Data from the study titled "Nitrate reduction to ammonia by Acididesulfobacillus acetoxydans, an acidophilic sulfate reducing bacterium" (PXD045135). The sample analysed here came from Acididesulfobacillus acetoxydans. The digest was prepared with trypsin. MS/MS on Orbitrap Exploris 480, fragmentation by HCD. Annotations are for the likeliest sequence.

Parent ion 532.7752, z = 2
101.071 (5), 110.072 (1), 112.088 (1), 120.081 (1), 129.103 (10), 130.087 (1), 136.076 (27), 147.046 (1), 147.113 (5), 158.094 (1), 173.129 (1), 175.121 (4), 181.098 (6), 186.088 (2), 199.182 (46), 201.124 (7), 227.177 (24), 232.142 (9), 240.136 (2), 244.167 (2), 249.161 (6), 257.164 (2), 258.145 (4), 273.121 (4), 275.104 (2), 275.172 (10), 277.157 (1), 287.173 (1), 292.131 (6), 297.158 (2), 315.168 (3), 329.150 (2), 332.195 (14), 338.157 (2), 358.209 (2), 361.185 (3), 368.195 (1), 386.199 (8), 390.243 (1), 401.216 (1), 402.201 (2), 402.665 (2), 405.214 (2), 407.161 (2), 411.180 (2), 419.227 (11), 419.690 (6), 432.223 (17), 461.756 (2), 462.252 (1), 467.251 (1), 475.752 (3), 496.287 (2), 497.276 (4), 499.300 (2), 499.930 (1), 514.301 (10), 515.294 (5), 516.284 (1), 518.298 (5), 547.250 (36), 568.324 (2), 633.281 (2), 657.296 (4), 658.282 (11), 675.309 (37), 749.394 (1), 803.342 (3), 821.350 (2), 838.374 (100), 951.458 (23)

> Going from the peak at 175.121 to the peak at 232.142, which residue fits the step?
The gap equals 57.021 and corresponds to glycine (G), which has a residue mass of 57.021.

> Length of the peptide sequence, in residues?
Residue count: 9.

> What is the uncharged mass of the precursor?
The calculation (m/z − 1.00728) × 2 returns 1063.536 Da.

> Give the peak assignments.
imm. Q (101.071) | imm. R-NH3 (112.088) | imm. Y (136.076) | y(1)-NH3 (158.094) | y(1) (175.121) | a(2) (199.182) | b(2) (227.177) | y(2) (232.142) | int LY-CO (249.161) | int LY (277.157) | int YQ (292.131) | y(6)-H2O^2+ (329.150) | y(6)^2+ (338.157) | y(3) (361.185) | b(3) (390.243) | int LYQ (405.214) | int YQD (407.161) | y(7)-NH3^2+ (411.180) | y(7)^2+ (419.690) | y(4) (432.223) | b(4) (518.298) | y(5) (547.250) | y(6)-H2O (657.296) | y(6)-NH3 (658.282) | y(6) (675.309) | y(7)-NH3 (821.350) | y(7) (838.374) | y(8) (951.458)

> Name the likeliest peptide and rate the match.
ILYQDAEGR
Probability correct: 0.99
Other contenders: none

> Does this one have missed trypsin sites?
Zero missed sites.

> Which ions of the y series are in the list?
y1, y2, y3, y4, y5, y6, y7 and y8.

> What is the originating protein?
Urocanate hydratase (hutU, A0A8S0W209), residues 510 to 518.

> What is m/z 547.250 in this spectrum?
The peak at m/z 547.250 belongs to y(5), i.e. the last 5 residues (DAEGR), charge 1+.